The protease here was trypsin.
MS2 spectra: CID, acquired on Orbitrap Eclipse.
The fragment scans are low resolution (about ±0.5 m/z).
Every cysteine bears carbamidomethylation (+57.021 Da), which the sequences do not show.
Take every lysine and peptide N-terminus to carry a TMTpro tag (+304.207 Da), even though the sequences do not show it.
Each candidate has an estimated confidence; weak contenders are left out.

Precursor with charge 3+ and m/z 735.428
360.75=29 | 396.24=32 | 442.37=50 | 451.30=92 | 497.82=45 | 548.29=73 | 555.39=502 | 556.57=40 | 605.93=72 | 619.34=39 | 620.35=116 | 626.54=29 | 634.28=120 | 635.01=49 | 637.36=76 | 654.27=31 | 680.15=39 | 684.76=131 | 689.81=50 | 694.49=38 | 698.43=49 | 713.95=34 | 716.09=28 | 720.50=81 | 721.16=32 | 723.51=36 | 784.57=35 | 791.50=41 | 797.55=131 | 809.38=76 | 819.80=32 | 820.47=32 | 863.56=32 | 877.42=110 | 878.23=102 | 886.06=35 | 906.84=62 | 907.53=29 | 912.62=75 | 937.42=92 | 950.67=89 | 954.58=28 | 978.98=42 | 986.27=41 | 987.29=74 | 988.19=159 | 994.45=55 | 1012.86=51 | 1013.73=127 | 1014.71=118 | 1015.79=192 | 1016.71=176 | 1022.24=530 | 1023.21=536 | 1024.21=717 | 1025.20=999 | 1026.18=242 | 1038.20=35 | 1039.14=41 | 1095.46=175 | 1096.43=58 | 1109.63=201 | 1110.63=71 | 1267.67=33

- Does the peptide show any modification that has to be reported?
  The answer is no.

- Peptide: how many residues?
  13 residues.

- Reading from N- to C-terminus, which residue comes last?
  K, lysine.

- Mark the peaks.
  {"451.30": "y1", "442.37": "y2(2+)", "1109.63": "y4", "555.39": "y4(2+)", "605.93": "y5(2+)", "1267.67": "y6", "634.28": "y6(2+)", "698.43": "y7(2+)", "784.57": "y9(2+)", "863.56": "y11(2+)", "637.36": "b4", "809.38": "b6", "937.42": "b7", "994.45": "b8", "1095.46": "b9", "877.42": "b12(2+)", "619.34": "b4-H2O", "1096.43": "b9 isotope", "1110.63": "y4 isotope"}

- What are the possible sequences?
  SSSATAQGTPEKK
Certainty: confident, 99%
Alternatives: n/a

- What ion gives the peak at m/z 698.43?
  The peak at m/z 698.43 is y7(2+): the last 7 residues (QGTPEKK), charge 2+.

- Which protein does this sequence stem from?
  Protein FAM210A (FAM210A, Q96ND0), residues 97 to 109.

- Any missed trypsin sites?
  1 (after K12).